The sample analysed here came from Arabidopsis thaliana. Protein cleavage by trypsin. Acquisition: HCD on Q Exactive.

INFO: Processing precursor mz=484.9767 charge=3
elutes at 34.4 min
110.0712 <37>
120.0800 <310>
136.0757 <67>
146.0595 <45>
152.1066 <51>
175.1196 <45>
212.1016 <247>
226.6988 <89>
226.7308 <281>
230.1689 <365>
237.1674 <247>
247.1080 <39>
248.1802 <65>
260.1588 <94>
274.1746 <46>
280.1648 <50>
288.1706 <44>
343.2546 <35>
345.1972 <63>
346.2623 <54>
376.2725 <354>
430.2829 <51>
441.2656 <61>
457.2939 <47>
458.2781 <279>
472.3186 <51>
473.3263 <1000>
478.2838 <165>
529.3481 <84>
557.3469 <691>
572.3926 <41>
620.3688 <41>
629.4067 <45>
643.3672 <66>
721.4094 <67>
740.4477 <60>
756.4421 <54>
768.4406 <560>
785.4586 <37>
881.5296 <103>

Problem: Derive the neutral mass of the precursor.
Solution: (m/z − 1.00728) × 3 = 1451.908 Da.

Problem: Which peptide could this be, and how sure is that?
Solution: [+229.1629]-DLVPNLVPK[+229.1629]
Estimated confidence: 0.99

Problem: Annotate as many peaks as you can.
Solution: y(1) = 376.2725, y(2) = 473.3263, y(2) 2+ = 237.1674, y(3) = 572.3926, b(1) = 345.1972, b(2) = 458.2781, b(3) = 557.3469, b(5) = 768.4406, b(6) = 881.5296, a(2) = 430.2829, a(3) = 529.3481, a(5) = 740.4477, int PN = 212.1016, intact tag = 230.1689

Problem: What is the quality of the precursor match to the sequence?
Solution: The mass error is -2.4 ppm, as the calculated m/z is 484.9779.